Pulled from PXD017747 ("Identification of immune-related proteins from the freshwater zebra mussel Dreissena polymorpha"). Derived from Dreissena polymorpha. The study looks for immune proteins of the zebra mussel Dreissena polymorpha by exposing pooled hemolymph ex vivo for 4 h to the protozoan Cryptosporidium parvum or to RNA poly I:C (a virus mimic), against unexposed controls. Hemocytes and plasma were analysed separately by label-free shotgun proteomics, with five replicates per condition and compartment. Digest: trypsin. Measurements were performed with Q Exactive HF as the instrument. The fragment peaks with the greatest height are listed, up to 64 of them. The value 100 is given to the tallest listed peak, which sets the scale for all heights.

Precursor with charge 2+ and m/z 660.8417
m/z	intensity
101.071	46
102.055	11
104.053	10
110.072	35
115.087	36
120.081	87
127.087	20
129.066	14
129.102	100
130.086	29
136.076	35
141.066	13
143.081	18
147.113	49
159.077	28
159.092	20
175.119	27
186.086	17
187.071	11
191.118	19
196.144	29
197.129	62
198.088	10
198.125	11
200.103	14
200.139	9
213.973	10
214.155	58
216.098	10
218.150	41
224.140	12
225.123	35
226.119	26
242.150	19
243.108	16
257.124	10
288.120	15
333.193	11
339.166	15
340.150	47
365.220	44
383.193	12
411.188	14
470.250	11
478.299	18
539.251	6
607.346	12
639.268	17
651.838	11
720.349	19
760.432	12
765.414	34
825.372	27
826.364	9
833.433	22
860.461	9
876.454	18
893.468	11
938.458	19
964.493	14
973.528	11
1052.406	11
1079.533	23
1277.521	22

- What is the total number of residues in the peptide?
  12 residues.

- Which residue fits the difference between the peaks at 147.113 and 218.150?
  A residue mass of 71.037, that of alanine (A), matches the observed gap of 71.037.

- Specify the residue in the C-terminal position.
  Lysine, written K.

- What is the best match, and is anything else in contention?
  QLDAQSAEIFAK, probability 99%

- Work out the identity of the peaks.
  147.113 (y1); 218.150 (y2); 365.220 (y3); 478.299 (y4); 607.346 (y5); 765.414 (y7); 893.468 (y8); 1079.533 (y10); 242.150 (b2); 129.102 (y1-H2O); 130.086 (y1-NH3); 200.139 (y2-H2O); 876.454 (y8-NH3); 224.140 (b2-H2O); 225.123 (b2-NH3); 339.166 (b3-H2O); 340.150 (b3-NH3); 411.188 (b4-NH3); 539.251 (b5-NH3); 825.372 (b8-H2O); 826.364 (b8-NH3); 938.458 (b9-H2O); 101.071 (a1); 214.155 (a2); 651.838 (p-H2O^2); 141.066 (int. SA-H2O); 159.077 (int. SA); 187.071 (int. DA); 198.088 (int. QS-H2O); 200.103 (int. AQ); 216.098 (int. QS); 288.120 (int. SAE); 102.055 (imm. E); 120.081 (imm. F)

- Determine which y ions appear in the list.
  y1, y2, y3, y4, y5, y7, y8 and y10.